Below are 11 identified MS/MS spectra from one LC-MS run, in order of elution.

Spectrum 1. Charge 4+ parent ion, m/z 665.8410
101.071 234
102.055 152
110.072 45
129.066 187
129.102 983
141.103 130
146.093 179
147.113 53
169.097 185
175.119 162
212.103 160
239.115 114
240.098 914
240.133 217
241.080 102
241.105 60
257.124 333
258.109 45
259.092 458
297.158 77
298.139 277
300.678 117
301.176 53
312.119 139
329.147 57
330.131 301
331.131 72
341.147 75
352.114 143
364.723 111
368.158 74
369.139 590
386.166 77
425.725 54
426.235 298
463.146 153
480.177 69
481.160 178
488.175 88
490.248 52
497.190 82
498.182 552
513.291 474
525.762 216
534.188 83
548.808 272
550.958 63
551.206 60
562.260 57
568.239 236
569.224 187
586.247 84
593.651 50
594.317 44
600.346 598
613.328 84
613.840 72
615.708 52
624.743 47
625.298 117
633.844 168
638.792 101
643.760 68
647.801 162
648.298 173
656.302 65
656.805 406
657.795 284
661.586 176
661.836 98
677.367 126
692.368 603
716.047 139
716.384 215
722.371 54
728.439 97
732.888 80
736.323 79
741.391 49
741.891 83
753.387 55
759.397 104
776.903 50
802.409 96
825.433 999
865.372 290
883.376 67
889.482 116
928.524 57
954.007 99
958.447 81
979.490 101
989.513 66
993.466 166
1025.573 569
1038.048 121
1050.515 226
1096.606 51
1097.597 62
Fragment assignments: [(175.119, "y1"), (600.346, "y5"), (300.678, "y5++"), (728.439, "y6"), (364.723, "y6++"), (928.524, "y8"), (1025.573, "y9"), (513.291, "y9++"), (1096.606, "y10"), (548.808, "y10++"), (613.328, "y11++"), (677.367, "y12++"), (741.391, "y13++"), (776.903, "y14++"), (825.433, "y15++"), (889.482, "y16++"), (954.007, "y17++"), (989.513, "y18++"), (1038.048, "y19++"), (692.368, "y19+++"), (716.047, "y20+++"), (257.124, "b2"), (386.166, "b3"), (586.247, "b5"), (883.376, "b8"), (732.888, "y13-NH3++"), (239.115, "b2-H2O"), (240.098, "b2-NH3"), (368.158, "b3-H2O"), (369.139, "b3-NH3"), (497.190, "b4-H2O"), (498.182, "b4-NH3"), (568.239, "b5-H2O"), (569.224, "b5-NH3"), (736.323, "b7-H2O"), (865.372, "b8-H2O"), (993.466, "b9-H2O"), (958.447, "b18-NH3++"), (101.071, "a1"), (661.586, "p-NH3++++"), (141.103, "internal AP-CO"), (169.097, "internal AP"), (240.133, "internal APA"), (241.080, "internal EE-H2O"), (258.109, "internal QE"), (259.092, "internal EE"), (297.158, "internal PAQ"), (298.139, "internal EAP"), (312.119, "internal EEA-H2O"), (329.147, "internal QEA"), (330.131, "internal EEA"), (426.235, "internal PAEK"), (625.298, "internal PAQQEA"), (102.055, "imm E"), (661.836, "p-NH3++++ iso1"), (716.384, "y20+++ iso1"), (741.891, "y13++ iso1")]
Proposed peptides: {"QQEEAPAEKPAQQEAPAEKPKAER": 0.99}
PTMs: none
Calculated monoisotopic mass: 2659.3202 Da
Share of listed intensity explained: 69%
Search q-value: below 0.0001

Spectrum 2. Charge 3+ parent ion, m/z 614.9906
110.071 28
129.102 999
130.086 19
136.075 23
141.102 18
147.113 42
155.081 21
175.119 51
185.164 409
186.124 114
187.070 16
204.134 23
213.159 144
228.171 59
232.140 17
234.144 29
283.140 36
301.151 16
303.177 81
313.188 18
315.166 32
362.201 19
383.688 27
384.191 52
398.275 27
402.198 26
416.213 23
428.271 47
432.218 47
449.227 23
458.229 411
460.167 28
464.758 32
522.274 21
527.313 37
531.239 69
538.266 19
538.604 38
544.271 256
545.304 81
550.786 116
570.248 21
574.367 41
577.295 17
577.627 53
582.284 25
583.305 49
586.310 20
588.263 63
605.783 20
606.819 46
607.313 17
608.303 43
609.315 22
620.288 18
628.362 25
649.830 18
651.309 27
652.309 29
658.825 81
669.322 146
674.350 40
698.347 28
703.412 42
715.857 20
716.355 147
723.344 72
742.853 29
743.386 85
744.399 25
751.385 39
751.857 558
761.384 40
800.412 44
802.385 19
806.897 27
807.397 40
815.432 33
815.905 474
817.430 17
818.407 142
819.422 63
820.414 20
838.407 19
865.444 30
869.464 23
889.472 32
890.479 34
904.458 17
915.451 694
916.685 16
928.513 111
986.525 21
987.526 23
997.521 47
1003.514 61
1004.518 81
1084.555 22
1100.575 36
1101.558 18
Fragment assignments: [(175.119, "y1"), (232.140, "y2"), (303.177, "y3"), (432.218, "y4"), (545.304, "y5"), (674.350, "y6"), (761.384, "y7"), (818.407, "y8"), (915.451, "y9"), (458.229, "y9++"), (522.274, "y10++"), (1100.575, "y11"), (550.786, "y11++"), (608.303, "y12++"), (658.825, "y13++"), (723.344, "y14++"), (751.857, "y15++"), (815.905, "y16++"), (544.271, "y16+++"), (865.444, "y17++"), (577.295, "y17+++"), (213.159, "b2"), (398.275, "b4"), (527.313, "b5"), (628.362, "b6"), (743.386, "b7"), (800.412, "b8"), (928.513, "b9"), (464.758, "b9++"), (649.830, "b13++"), (449.227, "y9-H2O++"), (742.853, "y15-H2O++"), (806.897, "y16-H2O++"), (807.397, "y16-NH3++"), (185.164, "a2"), (609.315, "p-NH3+++"), (155.081, "internal PG"), (186.124, "internal KG"), (187.070, "internal GE"), (228.171, "internal VK"), (301.151, "internal DGK"), (315.166, "internal KGE"), (402.198, "internal TDGK"), (416.213, "internal KGET")]
Proposed peptides: {"LVKGETDGKPGSEIEAGR": 0.99}
PTMs: none
Calculated monoisotopic mass: 1841.9483 Da
Share of listed intensity explained: 61%
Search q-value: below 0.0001

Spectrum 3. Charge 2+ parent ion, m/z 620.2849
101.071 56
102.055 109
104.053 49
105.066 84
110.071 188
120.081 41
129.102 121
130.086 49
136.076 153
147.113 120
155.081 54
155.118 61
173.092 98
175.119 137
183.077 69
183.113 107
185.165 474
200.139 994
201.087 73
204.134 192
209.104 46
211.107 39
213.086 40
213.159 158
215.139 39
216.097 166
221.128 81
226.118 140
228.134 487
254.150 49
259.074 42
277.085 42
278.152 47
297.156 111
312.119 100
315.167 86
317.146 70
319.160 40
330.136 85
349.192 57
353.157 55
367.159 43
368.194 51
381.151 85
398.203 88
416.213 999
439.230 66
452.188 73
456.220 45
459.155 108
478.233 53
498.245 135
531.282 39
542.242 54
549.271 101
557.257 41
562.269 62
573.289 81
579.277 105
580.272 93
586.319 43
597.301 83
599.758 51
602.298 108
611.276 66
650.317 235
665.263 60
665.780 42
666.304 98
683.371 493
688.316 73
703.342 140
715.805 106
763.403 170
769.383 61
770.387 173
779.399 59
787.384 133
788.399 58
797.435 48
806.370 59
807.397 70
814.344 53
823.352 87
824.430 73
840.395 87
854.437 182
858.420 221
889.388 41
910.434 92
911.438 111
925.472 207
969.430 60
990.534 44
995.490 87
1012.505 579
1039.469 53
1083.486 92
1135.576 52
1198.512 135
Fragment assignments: [(147.113, "y1"), (278.152, "y2"), (349.192, "y3"), (478.233, "y4"), (549.271, "y5"), (650.317, "y6"), (763.403, "y7"), (910.434, "y8"), (1039.469, "y9"), (201.087, "b2"), (129.102, "y1-H2O"), (130.086, "y1-NH3"), (317.146, "y6-NH3++"), (183.077, "b2-H2O"), (312.119, "b3-H2O"), (459.155, "b4-H2O"), (102.055, "a1"), (173.092, "a2"), (611.276, "p-H2O++"), (104.053, "imm M")]
Proposed peptides: {"EAEM[Oxidation]LTAEAMK": 0.90}
PTMs: oxidation on M4
Calculated monoisotopic mass: 1238.5523 Da
Share of listed intensity explained: 15%
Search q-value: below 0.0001
Probable second peptide in the scan: VLSQTMDGDAHTYTYR/3 at m/z 619.95, with y1 175.119, b2 213.159, y3 439.230, y5 703.342, y6 840.395, y7 911.438, y9 1083.486, y10 1198.512

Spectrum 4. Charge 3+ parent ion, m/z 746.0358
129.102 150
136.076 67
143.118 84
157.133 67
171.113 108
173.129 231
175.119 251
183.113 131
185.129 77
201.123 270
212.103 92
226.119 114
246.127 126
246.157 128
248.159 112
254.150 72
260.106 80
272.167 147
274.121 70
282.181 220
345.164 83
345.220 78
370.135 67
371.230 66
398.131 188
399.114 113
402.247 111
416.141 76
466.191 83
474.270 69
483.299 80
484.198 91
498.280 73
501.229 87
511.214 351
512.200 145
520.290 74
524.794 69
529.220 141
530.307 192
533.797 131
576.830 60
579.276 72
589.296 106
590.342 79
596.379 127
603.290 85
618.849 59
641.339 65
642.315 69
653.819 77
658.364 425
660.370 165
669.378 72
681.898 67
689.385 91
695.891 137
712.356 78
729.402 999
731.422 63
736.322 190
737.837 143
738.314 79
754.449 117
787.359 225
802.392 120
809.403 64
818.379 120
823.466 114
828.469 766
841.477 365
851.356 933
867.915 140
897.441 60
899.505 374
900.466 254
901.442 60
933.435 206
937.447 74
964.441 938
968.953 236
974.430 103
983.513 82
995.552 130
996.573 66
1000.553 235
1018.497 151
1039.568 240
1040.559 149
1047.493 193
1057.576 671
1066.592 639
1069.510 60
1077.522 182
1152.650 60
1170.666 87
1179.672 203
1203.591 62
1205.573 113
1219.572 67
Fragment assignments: [(248.159, "y2"), (802.392, "y7"), (1203.591, "y11"), (818.379, "y15++"), (867.915, "y16++"), (933.435, "y17++"), (968.953, "y18++"), (1018.497, "y19++"), (201.123, "b2"), (371.230, "b4"), (937.447, "b18++"), (129.102, "y1-H2O"), (901.442, "y17-CH4SO++"), (183.113, "b2-H2O"), (282.181, "b3-H2O"), (173.129, "a2")]
Proposed peptides: {"VTVAMVDAVM[Oxidation]SGKEPEVNDTK": 0.90}
PTMs: oxidation on M10
Calculated monoisotopic mass: 2235.0763 Da
Share of listed intensity explained: 14%
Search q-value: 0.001
Probable second peptide in the scan: KPSAVIGTSPGAIGTAVAQQNLR/3 at m/z 746.08, with y1 175.119, y3 402.247, y4 530.307, b6 596.379, y5 658.364, y6 729.402, b8 754.449, y7 828.469, b9 841.477, y8 899.505, b11 995.552, y9 1000.553, y10 1057.576, b12 1066.592, y11 1170.666, b13 1179.672

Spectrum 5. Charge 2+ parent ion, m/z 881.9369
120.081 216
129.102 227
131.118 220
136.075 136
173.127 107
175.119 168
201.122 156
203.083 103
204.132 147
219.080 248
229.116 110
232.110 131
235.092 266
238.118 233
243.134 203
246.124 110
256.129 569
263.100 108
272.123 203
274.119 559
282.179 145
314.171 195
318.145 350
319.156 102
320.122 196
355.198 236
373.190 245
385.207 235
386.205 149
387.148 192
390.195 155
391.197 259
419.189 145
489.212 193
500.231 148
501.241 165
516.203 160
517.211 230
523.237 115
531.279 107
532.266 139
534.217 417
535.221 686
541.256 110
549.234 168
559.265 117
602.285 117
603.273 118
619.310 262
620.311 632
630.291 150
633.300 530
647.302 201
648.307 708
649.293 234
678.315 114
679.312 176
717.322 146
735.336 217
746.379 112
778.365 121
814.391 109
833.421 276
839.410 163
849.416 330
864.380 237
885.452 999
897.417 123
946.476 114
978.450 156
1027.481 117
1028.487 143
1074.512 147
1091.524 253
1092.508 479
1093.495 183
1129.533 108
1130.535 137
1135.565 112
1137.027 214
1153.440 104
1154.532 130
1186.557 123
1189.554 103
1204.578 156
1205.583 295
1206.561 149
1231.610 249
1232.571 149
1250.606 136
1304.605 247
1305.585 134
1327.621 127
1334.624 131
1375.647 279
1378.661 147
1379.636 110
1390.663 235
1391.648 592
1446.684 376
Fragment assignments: [(204.132, "y2"), (531.279, "y6"), (678.315, "y7"), (1091.524, "y11"), (1204.578, "y12"), (1390.663, "y14"), (559.265, "b6"), (1232.571, "b12"), (129.102, "y1-H2O"), (1186.557, "y12-H2O"), (256.129, "b3-H2O"), (355.198, "b4-H2O"), (541.256, "b6-H2O"), (897.417, "b9-H2O")]
Proposed peptides: {"ATTVGEINEAVM[Oxidation]AAANGK": 0.90}
PTMs: oxidation on M12
Calculated monoisotopic mass: 1761.8567 Da
Share of listed intensity explained: 12%
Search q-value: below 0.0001

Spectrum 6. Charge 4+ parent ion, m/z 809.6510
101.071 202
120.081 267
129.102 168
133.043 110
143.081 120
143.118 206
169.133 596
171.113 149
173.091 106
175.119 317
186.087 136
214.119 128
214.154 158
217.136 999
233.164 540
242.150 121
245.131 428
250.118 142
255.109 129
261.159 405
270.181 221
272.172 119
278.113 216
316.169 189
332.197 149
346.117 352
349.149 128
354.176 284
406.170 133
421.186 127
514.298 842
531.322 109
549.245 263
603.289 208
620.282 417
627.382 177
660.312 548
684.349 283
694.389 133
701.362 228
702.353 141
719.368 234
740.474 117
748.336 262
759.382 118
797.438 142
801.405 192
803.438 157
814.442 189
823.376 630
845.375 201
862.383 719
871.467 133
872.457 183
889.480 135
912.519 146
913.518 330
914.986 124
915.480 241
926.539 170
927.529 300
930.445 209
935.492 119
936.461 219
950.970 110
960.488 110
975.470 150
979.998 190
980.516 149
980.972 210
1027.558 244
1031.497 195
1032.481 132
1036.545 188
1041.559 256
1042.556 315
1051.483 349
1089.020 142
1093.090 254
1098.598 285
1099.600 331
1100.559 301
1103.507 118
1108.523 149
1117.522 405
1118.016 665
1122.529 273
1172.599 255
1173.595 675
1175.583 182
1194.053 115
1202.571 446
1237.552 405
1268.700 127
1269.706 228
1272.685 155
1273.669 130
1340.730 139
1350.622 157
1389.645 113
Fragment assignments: [(175.119, "y1"), (421.186, "y3"), (549.245, "y4"), (620.282, "y5"), (748.336, "y6"), (862.383, "y7"), (975.470, "y8"), (1103.507, "y9"), (1389.645, "y12"), (930.445, "y16++"), (980.972, "y17++"), (1031.497, "y18++"), (1089.020, "y19++"), (1117.522, "y20++"), (1202.571, "y22++"), (261.159, "b2"), (332.197, "b3"), (719.368, "b7"), (889.480, "b9"), (1108.523, "y20-H2O++"), (1194.053, "y22-NH3++"), (701.362, "b7-H2O"), (702.353, "b7-NH3"), (814.442, "b8-H2O"), (871.467, "b9-H2O"), (872.457, "b9-NH3"), (1041.559, "b11-H2O"), (1042.556, "b11-NH3"), (233.164, "a2"), (101.071, "imm Q"), (120.081, "imm F"), (1118.016, "y20++ iso1")]
Proposed peptides: {"LFATANTIGLGDTTGLYHGTQQINQAQMDR": 0.99}
PTMs: none
Calculated monoisotopic mass: 3234.5728 Da
Share of listed intensity explained: 34%
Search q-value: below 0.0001
Probable second peptide in the scan: VGILDADIYGPSM[Oxidation]PR/2 at m/z 810.41, with b3 270.181, y2 272.172, y5 603.289, y6 660.312, b8 797.438, y7 823.376, y8 936.461, y9 1051.483, y10 1122.529, y11 1237.552

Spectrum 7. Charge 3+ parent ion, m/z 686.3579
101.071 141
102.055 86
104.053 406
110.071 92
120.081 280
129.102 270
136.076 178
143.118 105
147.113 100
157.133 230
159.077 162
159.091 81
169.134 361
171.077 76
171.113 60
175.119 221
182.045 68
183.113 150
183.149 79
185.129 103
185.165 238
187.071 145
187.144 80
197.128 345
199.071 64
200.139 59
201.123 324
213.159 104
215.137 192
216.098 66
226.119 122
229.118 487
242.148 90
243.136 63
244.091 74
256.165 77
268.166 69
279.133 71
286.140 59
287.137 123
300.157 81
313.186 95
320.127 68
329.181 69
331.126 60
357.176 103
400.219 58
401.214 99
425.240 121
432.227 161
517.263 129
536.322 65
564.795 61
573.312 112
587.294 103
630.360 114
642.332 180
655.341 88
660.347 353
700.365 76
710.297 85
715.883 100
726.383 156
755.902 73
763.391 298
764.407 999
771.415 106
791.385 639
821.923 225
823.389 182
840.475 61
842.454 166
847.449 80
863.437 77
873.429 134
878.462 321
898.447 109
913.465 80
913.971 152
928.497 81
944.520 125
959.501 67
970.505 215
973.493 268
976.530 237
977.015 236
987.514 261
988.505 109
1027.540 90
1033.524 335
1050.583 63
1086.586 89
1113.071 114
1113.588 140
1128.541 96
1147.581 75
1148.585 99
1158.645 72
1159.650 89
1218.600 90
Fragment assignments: [(147.113, "y1"), (710.297, "y6"), (823.389, "y7"), (1033.524, "y9"), (517.263, "y9++"), (1147.581, "y10"), (1218.600, "y11"), (185.129, "b2"), (313.186, "b3"), (655.341, "b7"), (726.383, "b8"), (129.102, "y1-H2O"), (157.133, "a2"), (101.071, "imm Q"), (102.055, "imm E"), (104.053, "imm M"), (1148.585, "y10 iso1")]
Proposed peptides: {"ALQAAEAAIANPLLDETSMK": 0.90}
PTMs: none
Calculated monoisotopic mass: 2056.0511 Da
Share of listed intensity explained: 17%
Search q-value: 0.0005
Probable second peptide in the scan: TANIMAALWPER/2 at m/z 686.85, with y1 175.119, b3 287.137, b4 400.219, y3 401.214, y4 587.294, y6 771.415, y7 842.454, y8 973.493

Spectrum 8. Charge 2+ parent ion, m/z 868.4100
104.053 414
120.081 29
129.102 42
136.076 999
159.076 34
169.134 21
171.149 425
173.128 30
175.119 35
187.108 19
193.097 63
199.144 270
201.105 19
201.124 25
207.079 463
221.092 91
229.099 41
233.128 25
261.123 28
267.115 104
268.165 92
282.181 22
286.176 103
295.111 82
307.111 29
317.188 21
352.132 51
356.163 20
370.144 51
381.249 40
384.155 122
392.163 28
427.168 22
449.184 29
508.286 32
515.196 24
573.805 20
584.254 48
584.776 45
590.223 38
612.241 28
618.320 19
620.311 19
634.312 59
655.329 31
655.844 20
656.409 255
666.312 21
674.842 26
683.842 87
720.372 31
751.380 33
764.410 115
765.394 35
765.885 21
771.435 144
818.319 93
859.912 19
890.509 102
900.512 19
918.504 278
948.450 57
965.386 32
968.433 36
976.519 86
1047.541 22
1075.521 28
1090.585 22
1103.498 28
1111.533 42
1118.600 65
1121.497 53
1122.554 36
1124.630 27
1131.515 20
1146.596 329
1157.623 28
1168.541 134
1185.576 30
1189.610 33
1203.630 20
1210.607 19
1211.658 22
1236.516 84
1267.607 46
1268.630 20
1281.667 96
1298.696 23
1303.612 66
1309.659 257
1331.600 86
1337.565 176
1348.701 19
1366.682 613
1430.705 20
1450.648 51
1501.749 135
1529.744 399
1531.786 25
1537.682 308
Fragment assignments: [(207.079, "y2"), (370.144, "y3"), (427.168, "y4"), (590.223, "y5"), (818.319, "y7"), (965.386, "y8"), (1121.497, "y9"), (1236.516, "y10"), (1337.565, "y11"), (1450.648, "y12"), (1537.682, "y13"), (199.144, "b2"), (286.176, "b3"), (771.435, "b7"), (918.504, "b8"), (508.286, "b9++"), (1146.596, "b10"), (573.805, "b10++"), (1309.659, "b11"), (655.329, "b11++"), (1366.682, "b12"), (683.842, "b12++"), (1529.744, "b13"), (352.132, "y3-H2O"), (268.165, "b3-H2O"), (381.249, "b4-H2O"), (674.842, "b12-H2O++"), (171.149, "a2"), (890.509, "a8"), (1118.600, "a10"), (1281.667, "a11"), (1501.749, "a13"), (173.128, "internal SL-CO"), (187.108, "internal VS"), (193.097, "internal YG-CO"), (201.105, "internal PM-CO"), (201.124, "internal SL"), (221.092, "internal YG"), (229.099, "internal PM"), (267.115, "internal MY-CO"), (295.111, "internal MY"), (384.155, "internal YGY"), (392.163, "internal PMY"), (449.184, "internal PMYG"), (515.196, "internal MYGY"), (104.053, "imm M"), (120.081, "imm F"), (136.076, "imm Y")]
Proposed peptides: {"VVSLTDRFPMYGYMG": 0.99}
PTMs: none
Calculated monoisotopic mass: 1734.8109 Da
Share of listed intensity explained: 77%
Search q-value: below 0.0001

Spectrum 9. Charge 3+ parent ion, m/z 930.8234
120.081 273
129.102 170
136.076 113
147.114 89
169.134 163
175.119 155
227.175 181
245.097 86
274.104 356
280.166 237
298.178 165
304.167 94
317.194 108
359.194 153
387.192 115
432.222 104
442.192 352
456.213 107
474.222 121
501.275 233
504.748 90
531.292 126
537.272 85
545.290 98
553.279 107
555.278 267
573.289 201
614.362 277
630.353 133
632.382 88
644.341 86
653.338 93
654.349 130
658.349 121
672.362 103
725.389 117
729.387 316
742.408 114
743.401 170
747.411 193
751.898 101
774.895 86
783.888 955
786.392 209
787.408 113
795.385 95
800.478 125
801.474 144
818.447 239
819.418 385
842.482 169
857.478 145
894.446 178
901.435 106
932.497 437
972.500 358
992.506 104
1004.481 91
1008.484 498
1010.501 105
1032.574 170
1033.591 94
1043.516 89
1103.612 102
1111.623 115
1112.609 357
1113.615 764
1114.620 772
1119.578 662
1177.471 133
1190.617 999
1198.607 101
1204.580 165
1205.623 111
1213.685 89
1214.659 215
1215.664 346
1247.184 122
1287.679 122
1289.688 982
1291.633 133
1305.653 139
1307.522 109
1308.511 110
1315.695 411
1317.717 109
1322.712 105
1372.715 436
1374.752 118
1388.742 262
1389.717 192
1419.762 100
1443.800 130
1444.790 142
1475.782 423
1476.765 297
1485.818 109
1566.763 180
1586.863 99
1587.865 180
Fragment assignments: [(147.114, "y1"), (632.382, "y6"), (747.411, "y7"), (818.447, "y8"), (1032.574, "y10"), (1103.612, "y11"), (1315.695, "y13"), (658.349, "y13++"), (1372.715, "y14"), (1485.818, "y15"), (743.401, "y15++"), (1586.863, "y16"), (795.385, "b7"), (894.446, "b8"), (1008.484, "b9"), (504.748, "b9++"), (553.279, "b10++"), (1204.580, "b11"), (1305.653, "b12"), (653.338, "b12++"), (1475.782, "b14"), (129.102, "y1-H2O"), (729.387, "y7-H2O"), (1112.609, "y22-H2O++"), (274.104, "internal ESG"), (280.166, "internal PVT-H2O"), (298.178, "internal PVT"), (120.081, "imm F"), (1587.865, "y16 iso1")]
Proposed peptides: {"KFESGM[Oxidation]VVNPVTIGPDATLADALGLMK": 0.99}
PTMs: oxidation on M6
Calculated monoisotopic mass: 2789.4343 Da
Share of listed intensity explained: 29%
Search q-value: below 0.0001

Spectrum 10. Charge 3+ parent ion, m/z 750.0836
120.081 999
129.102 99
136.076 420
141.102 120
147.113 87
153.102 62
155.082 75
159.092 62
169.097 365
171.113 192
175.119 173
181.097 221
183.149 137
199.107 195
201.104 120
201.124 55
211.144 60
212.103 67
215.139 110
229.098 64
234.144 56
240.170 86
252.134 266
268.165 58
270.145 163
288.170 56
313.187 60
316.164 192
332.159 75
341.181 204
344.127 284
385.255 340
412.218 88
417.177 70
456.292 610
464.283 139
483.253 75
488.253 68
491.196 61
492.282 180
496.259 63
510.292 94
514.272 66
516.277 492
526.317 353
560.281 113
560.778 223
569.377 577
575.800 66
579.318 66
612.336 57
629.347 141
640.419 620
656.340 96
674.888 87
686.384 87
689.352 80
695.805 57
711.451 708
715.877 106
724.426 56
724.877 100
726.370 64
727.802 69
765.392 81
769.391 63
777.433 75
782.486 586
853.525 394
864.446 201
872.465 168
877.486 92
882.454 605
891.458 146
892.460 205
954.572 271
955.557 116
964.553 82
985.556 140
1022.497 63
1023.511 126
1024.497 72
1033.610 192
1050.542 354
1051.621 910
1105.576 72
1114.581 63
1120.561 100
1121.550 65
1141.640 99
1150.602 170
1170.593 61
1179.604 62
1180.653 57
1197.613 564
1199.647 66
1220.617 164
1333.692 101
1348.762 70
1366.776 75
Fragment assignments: [(175.119, "y1"), (385.255, "y3"), (456.292, "y4"), (569.377, "y5"), (640.419, "y6"), (711.451, "y7"), (782.486, "y8"), (853.525, "y9"), (954.572, "y10"), (1051.621, "y11"), (526.317, "y11++"), (1366.776, "y14"), (510.292, "b5"), (726.370, "b7"), (882.454, "b9"), (1050.542, "b11"), (1197.613, "b12"), (1033.610, "y11-H2O"), (1348.762, "y14-H2O"), (674.888, "y14-H2O++"), (724.426, "y15-H2O++"), (492.282, "b5-H2O"), (579.318, "b6-H2O"), (864.446, "b9-H2O"), (1179.604, "b12-H2O"), (215.139, "a2"), (141.102, "internal PA-CO"), (155.082, "internal GP"), (169.097, "internal PA"), (171.113, "internal LG"), (181.097, "internal PT-H2O"), (183.149, "internal PI-CO"), (199.107, "internal PT"), (201.124, "internal IS"), (211.144, "internal PI"), (252.134, "internal PTA-H2O"), (268.165, "internal LGP"), (270.145, "internal PTA"), (316.164, "internal PAF"), (341.181, "internal PTAA"), (412.218, "internal PTAAA"), (483.253, "internal PTAAAA"), (120.081, "imm F")]
Proposed peptides: {"ELGPISEGVPAFPTAAAALAPIR": 0.99}
PTMs: none
Calculated monoisotopic mass: 2247.2263 Da
Share of listed intensity explained: 66%
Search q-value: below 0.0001
Probable second peptide in the scan: DPFGVLWGLNAPSK/2 at m/z 750.90, with y1 147.113, y2 234.144, b4 417.177, y5 516.277, y7 686.384, y8 872.465, y11 1141.640, b11 1170.593

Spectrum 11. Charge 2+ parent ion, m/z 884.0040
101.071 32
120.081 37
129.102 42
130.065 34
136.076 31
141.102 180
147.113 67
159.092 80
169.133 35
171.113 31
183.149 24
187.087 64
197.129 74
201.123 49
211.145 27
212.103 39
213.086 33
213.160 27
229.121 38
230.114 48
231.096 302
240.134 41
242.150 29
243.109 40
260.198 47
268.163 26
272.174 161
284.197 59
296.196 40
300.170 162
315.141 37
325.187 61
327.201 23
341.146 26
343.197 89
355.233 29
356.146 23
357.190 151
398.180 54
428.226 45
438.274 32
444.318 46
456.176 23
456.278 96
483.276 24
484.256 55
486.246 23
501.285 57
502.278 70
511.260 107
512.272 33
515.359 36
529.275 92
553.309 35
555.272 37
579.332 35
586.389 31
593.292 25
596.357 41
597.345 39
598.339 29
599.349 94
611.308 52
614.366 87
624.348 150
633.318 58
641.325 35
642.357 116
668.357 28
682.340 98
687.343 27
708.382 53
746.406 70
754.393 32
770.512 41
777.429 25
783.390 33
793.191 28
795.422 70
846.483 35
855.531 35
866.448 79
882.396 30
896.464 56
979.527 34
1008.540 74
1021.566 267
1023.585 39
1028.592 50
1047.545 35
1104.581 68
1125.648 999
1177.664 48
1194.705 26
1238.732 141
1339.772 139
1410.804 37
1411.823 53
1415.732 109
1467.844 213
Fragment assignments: [(147.113, "y1"), (260.198, "y2"), (444.318, "y4"), (515.359, "y5"), (586.389, "y6"), (770.512, "y8"), (1028.592, "y10"), (1125.648, "y11"), (1238.732, "y12"), (1339.772, "y13"), (1410.804, "y14"), (1467.844, "y15"), (300.170, "b2"), (357.190, "b3"), (428.226, "b4"), (529.275, "b5"), (642.357, "b6"), (129.102, "y1-H2O"), (511.260, "b5-H2O"), (624.348, "b6-H2O"), (272.174, "a2"), (614.366, "a6"), (183.149, "internal LP-CO"), (211.145, "internal LP"), (212.103, "internal GAT-H2O"), (230.114, "internal GAT"), (315.141, "internal WGA"), (327.201, "internal ALAA"), (343.197, "internal GATL"), (356.146, "internal PEE"), (159.092, "imm W")]
Proposed peptides: {"LWGATLPEEALAALALK": 0.99}
PTMs: none
Calculated monoisotopic mass: 1765.9978 Da
Share of listed intensity explained: 47%
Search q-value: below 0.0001
Probable second peptide in the scan: DTAGDDALYVLMPMRV/2 at m/z 883.93, with y4 502.278, y5 633.318, y6 746.406, y8 1008.540

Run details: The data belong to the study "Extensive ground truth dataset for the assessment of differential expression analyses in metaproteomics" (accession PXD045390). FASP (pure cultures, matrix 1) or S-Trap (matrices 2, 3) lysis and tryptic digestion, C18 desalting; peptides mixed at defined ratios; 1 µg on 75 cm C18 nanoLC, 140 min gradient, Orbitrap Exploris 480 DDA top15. The digestion used trypsin. Instrument used: Orbitrap Exploris 480. Fragmentation used: HCD.